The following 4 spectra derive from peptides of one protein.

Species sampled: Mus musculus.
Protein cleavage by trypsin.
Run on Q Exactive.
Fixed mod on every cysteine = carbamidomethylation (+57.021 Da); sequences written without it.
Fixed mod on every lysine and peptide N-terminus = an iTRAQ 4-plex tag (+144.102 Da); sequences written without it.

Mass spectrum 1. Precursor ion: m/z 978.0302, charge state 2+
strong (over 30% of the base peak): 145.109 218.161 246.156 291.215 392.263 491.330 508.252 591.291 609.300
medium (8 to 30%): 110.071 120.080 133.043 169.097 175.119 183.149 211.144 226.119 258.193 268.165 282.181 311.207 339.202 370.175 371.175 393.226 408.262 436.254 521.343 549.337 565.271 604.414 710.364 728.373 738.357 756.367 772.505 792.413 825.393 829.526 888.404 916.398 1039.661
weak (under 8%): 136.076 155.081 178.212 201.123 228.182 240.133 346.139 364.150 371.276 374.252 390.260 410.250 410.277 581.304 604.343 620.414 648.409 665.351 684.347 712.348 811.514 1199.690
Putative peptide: TFDTFCPLGPALVTK (prob. 99%)
Peak identities:
120.08: immonium F
133.04: immonium C(cam)
145.11: whole tag
155.08: GP internal
169.10: PA internal
183.15: PL-CO internal
201.12: VT internal
211.14: PL internal
218.16: a1
226.12: GPA internal
246.16: b1
268.17: PLG internal
282.18: PAL internal
291.22: y1
339.20: LGPA internal
346.14: FDT-H2O internal
364.15: FDT internal
371.18: CPL internal
374.25: y2-H2O
392.26: y2
393.23: b2
436.25: PLGPA internal
491.33: y3
508.25: b3
549.34: PLGPAL internal
581.30: a4
591.29: b4-H2O
604.41: y4
609.30: b4
728.37: a5
738.36: b5-H2O
756.37: b5
772.51: y6
811.51: y7-H2O
829.53: y7
888.40: a6
916.40: b6
1039.66: y9
1199.69: y10

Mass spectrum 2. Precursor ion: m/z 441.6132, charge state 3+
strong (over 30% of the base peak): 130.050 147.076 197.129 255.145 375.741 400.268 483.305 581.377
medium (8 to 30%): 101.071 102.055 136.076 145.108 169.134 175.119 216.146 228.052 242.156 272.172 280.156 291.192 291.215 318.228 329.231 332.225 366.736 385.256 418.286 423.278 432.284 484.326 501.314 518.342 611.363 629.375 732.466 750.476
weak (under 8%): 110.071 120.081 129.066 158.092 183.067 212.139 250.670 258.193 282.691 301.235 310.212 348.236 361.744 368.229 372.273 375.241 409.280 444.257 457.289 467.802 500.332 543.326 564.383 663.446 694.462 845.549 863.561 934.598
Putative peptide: ALATQLPVIPR (prob. 99%)
Peak identities:
101.07: immonium Q
145.11: whole tag
158.09: y1-NH3
169.13: PV-CO internal
175.12: y1
197.13: PV internal
216.15: b1
255.15: y2-NH3
272.17: y2
291.19: y5++
301.24: a2
310.21: LPV internal
329.23: b2
368.23: y3-NH3
372.27: a3
385.26: y3
400.27: b3
483.31: b4-H2O
484.33: y4
501.31: b4
581.38: y5
611.36: b5-H2O
629.38: b5
694.46: y6

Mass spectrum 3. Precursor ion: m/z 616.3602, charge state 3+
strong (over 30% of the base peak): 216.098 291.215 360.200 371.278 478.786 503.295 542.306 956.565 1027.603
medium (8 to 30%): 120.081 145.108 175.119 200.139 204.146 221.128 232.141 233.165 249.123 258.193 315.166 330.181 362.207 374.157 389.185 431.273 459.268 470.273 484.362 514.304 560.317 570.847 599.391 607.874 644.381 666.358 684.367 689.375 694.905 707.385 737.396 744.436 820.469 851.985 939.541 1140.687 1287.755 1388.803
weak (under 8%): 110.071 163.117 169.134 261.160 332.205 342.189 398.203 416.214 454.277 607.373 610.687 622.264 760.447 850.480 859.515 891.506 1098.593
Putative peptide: SQVTFLAPVTRPDK (prob. 99%)
Peak identities:
120.08: immonium F
145.11: whole tag
204.15: a1
221.13: TF-CO internal
232.14: b1
233.17: FL-CO internal
249.12: TF internal
261.16: FL internal
291.22: y1
332.21: a2
342.19: b2-H2O
360.20: b2
362.21: TFL internal
431.27: a3
454.28: PVTR internal
459.27: b3
470.27: y7-NH3++
478.79: y7++
503.30: y3
514.30: y8++
542.31: b4-H2O
560.32: b4
570.85: y9++
610.69: precursor-NH3+++
644.38: y10++
666.36: PVTRPD internal
689.38: b5-H2O
694.91: y11++
707.39: b5
744.44: y12++
760.45: y5
820.47: b6
859.52: y6
891.51: b7
939.54: y7-NH3
956.57: y7
1027.60: y8
1140.69: y9
1287.76: y10
1388.80: y11

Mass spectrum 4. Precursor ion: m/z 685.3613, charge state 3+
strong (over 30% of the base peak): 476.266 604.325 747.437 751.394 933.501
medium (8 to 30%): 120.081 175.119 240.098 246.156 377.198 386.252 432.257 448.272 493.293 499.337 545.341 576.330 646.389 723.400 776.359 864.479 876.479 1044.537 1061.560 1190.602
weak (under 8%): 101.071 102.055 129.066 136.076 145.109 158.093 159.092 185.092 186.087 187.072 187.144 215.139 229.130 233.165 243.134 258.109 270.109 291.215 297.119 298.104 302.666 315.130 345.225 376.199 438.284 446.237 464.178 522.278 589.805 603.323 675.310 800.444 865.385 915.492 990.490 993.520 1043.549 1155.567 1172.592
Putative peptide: TMVQFLEQGETTLSVAR (prob. 99%)
Peak identities:
101.07: immonium Q
102.06: immonium E
120.08: immonium F
145.11: whole tag
158.09: y1-NH3
175.12: y1
186.09: QG internal
187.07: GE internal
187.14: TL-CO internal
215.14: TL internal
229.13: y2-NH3
240.10: EQ-H2O internal
243.13: LE internal
246.16: b1
258.11: EQ internal
297.12: EQG-H2O internal
315.13: EQG internal
345.23: y3
377.20: b2
432.26: y4
448.27: a3
476.27: b3
522.28: y10-H2O++
545.34: y5
576.33: a4
604.33: b4
646.39: y6
723.40: a5
747.44: y7
751.39: b5
864.48: b6
876.48: y8
915.49: y9-H2O
933.50: y9
993.52: b7
1043.55: y10-H2O
1044.54: y10-NH3
1061.56: y10
1172.59: y11-H2O
1190.60: y11

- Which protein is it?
  Oxaloacetate tautomerase Fahd2a, mitochondrial (Fahd2a, Q3TC72).

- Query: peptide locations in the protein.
  TMVQFLEQGETTLSVAR (65-81), ALATQLPVIPR (83-93), SQVTFLAPVTRPDK (94-107), TFDTFCPLGPALVTK (209-223).

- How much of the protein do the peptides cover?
  Coverage = 57/313 residues = 18%.